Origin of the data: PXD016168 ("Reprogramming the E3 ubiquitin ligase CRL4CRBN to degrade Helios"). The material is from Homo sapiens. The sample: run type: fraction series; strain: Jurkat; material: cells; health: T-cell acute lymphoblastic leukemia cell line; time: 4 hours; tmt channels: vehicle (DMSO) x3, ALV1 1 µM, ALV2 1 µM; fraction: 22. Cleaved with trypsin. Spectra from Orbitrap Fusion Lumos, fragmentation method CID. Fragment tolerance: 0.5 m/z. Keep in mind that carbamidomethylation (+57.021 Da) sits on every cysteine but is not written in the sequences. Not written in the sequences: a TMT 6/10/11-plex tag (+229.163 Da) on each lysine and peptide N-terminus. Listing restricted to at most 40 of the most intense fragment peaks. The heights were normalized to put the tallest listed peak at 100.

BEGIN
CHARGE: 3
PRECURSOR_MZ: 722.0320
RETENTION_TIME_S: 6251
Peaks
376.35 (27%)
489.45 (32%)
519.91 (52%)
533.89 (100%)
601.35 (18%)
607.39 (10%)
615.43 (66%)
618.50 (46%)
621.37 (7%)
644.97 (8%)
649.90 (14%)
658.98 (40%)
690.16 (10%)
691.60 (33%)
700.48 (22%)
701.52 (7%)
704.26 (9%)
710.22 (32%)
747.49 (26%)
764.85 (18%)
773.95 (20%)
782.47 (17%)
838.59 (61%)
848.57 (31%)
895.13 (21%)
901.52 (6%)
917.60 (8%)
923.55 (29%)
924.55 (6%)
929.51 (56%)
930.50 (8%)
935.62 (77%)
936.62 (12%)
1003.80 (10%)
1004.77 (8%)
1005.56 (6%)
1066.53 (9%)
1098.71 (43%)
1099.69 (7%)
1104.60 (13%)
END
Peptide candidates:
1. SAFSCFHYSTEEIK (prob. 0.99)
Elemental formula: C92[13C]8H148N20[15N]2O29S | Calculated monoisotopic mass: 2163.0712 Da | Intensity explained: 75% | Protein: Mitochondrial intermembrane space import and assembly protein 40 (CHCHD4, Q8N4Q1) | Protein positions: 70-83 | Precursor neutral mass: 2163.074 Da
Matched peaks:
* 376.35 = y1
* 489.45 = y2
* 618.50 = y3
* 747.49 = y4
* 848.57 = y5
* 935.62 = y6
* 1098.71 = y7
* 782.47 = b5
* 929.51 = b6
* 1066.53 = b7
* 533.89 = b7++
* 615.43 = b8++
* 658.98 = b9++
* 773.95 = b11++
* 838.59 = b12++
* 895.13 = b13++
* 917.60 = y6-H2O
* 649.90 = b9-H2O++
* 700.48 = b10-H2O++
* 764.85 = b11-H2O++
* 901.52 = a6
* 930.50 = b6 M+1
* 936.62 = y6 M+1
* 1099.69 = y7 M+1